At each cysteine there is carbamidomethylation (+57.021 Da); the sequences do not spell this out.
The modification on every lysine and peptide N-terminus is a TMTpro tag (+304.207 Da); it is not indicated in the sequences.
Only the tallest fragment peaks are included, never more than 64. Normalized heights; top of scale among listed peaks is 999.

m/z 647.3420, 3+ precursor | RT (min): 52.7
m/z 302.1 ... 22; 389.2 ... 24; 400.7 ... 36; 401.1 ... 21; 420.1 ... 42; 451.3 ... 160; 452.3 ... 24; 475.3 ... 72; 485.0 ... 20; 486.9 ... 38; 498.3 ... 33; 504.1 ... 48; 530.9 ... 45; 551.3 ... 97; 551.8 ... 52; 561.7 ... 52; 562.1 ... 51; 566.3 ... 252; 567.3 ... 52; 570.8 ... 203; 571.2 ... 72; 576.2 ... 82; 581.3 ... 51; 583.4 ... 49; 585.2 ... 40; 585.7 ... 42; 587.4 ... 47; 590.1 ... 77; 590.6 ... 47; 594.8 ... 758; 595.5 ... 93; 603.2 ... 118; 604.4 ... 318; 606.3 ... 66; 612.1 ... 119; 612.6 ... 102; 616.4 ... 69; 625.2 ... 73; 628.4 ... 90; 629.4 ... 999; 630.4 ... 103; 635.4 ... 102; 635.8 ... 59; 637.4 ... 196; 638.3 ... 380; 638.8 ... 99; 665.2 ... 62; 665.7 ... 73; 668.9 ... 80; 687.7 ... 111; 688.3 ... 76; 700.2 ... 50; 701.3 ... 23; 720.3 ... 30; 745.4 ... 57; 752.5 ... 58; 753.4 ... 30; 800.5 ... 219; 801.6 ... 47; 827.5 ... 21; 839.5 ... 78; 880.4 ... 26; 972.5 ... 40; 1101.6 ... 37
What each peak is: y1 at 451.3; y2 at 566.3; y3 at 637.4; y4 at 752.5; y5 at 839.5; y8²⁺ at 570.8; y10²⁺ at 668.9; b2 at 475.3; b3 at 604.4; b5 at 800.5; b7 at 972.5; b7²⁺ at 486.9; b8 at 1101.6; b8²⁺ at 551.3; b9²⁺ at 594.8; b11²⁺ at 687.7; b12²⁺ at 745.4; y1 isotope at 452.3; y2 isotope at 567.3; y4 isotope at 753.4; b5 isotope at 801.6
Proposed sequence: AVEPVDGESDADK
How sure: secure, 99%
Formula: C70[13C]14H136N16[15N]4O31
Intensity explained: 44%
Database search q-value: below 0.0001
Protein: Nucleoside ABC transporter, periplasmic nucleoside-binding protein (KY5_5018, A0A291QET9)
Residues: 77-89
Order not shown by the fragments: A1-V2, P4-V5, D6-G7

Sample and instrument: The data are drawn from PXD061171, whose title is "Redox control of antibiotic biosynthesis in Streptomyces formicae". Sample source (organism): Streptomyces formicae. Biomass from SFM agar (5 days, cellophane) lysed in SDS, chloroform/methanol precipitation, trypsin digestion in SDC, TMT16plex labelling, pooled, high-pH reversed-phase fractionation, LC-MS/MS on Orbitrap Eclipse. Sample details: material: whole-cell biomass; medium: SFM agar; time: 5 days growth. Digestion protease: trypsin. Fragment spectra were generated by CID and measured on Orbitrap Eclipse. The fragment scans are low resolution (about ±0.5 m/z).